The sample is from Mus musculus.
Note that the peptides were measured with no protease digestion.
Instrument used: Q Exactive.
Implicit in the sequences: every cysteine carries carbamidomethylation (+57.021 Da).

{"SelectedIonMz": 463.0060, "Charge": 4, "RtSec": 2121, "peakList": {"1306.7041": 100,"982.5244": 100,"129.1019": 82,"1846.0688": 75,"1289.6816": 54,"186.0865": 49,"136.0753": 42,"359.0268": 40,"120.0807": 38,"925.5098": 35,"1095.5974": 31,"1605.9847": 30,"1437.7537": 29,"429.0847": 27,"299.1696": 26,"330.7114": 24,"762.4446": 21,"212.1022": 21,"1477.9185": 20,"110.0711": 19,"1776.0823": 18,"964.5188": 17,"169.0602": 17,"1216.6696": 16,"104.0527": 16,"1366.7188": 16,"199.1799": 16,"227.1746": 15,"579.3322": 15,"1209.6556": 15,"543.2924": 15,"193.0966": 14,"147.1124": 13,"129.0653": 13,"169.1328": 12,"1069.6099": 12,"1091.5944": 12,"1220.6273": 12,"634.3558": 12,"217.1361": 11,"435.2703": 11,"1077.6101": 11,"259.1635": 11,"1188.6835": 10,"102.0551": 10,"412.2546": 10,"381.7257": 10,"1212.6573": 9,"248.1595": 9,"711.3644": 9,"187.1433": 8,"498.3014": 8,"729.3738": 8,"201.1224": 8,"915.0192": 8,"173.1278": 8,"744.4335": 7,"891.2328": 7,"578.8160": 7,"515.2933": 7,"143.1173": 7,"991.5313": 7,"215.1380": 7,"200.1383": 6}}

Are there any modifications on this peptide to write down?
None to report.

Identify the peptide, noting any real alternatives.
GQILMPNIGYGSNKKTK
Estimated probability: 99%

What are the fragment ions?
1306.7041 is y12, 982.5244 is y9, 129.1019 is y1-H2O, 1289.6816 is y12-NH3, 186.0865 is b2, 136.0753 is immonium Y, 925.5098 is y8, 1437.7537 is y13, 299.1696 is b3, 762.4446 is y7, 212.1022 is int PN, 964.5188 is y9-H2O, 169.0602 is b2-NH3, 104.0527 is immonium M, 199.1799 is int IL-CO, 227.1746 is int IL, 1209.6556 is y11, 543.2924 is b5, 147.1124 is y1, 1077.6101 is y10-H2O, 412.2546 is b4, 381.7257 is y7++, 248.1595 is y2, 744.4335 is y7-H2O

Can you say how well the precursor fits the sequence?
Theoretical m/z 463.0055; mass error +1.2 ppm.

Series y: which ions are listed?
y1, y2, y7, y8, y9, y11, y12 and y13.

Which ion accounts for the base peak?
That's y12 at m/z 1306.7041, in other words the last 12 residues (PNIGYGSNKKTK), charge 1+.

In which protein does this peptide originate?
Large ribosomal subunit protein eL32 (Rpl32, P62911), residues 51 to 67.